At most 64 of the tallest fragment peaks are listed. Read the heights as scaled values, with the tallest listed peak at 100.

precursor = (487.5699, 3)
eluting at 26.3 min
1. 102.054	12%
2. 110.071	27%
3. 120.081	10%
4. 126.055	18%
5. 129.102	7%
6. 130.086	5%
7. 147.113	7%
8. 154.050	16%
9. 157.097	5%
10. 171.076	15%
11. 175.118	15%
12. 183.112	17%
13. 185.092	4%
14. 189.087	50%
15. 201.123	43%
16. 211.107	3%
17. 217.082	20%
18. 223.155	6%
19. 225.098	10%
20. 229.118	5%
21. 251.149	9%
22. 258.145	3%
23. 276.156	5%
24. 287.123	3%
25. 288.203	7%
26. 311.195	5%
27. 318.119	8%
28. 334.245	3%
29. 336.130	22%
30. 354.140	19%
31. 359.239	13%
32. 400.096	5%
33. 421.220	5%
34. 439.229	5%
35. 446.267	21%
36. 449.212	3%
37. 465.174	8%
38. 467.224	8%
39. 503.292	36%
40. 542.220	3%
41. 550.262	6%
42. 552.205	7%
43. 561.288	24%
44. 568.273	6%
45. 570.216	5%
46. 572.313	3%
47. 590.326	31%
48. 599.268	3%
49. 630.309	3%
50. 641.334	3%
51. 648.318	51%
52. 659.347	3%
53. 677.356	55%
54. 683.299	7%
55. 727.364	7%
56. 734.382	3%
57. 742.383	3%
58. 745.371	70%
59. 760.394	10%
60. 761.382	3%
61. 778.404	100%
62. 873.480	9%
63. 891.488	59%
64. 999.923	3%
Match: SEESHLTSSGSALR (near certain, 99%)
Molecular formula: C58H97N19O25
Intensity explained: 60%
Cleavages seen: 10 of 13
From protein: SBF2 domain-containing protein (A0A3Q0KMZ7)
Location: 159-172
Order not fixed by the main ion series: S1-E2, E3-H5
Matched peaks:
m/z 102.054: E immonium
m/z 110.071: H immonium
m/z 175.118: y(1)
m/z 189.087: a(2)
m/z 217.082: b(2)
m/z 223.155: internal HL-CO
m/z 225.098: internal SH
m/z 251.149: internal HL
m/z 288.203: y(2)
m/z 336.130: internal ESH-H2O
m/z 354.140: internal ESH
m/z 359.239: y(3)
m/z 439.229: internal SHLT
m/z 446.267: y(4)
m/z 467.224: internal ESHL
m/z 503.292: y(5)
m/z 542.220: a(5)
m/z 552.205: b(5)-H2O
m/z 570.216: b(5)
m/z 572.313: y(6)-H2O
m/z 590.326: y(6)
m/z 659.347: y(7)-H2O
m/z 677.356: y(7)
m/z 683.299: b(6)
m/z 760.394: y(8)-H2O
m/z 761.382: y(8)-NH3
m/z 778.404: y(8)
m/z 873.480: y(9)-H2O
m/z 891.488: y(9)

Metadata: The biological material was derived from Schistosoma mansoni. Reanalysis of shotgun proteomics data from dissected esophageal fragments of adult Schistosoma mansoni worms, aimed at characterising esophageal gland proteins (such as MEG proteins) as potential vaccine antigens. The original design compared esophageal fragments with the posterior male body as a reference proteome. Recorded for this sample: material: esophageal fragment of adult worm; time: adult, 45 days after mouse infection. Protease used: trypsin. Acquisition instrument: Q Exactive HF.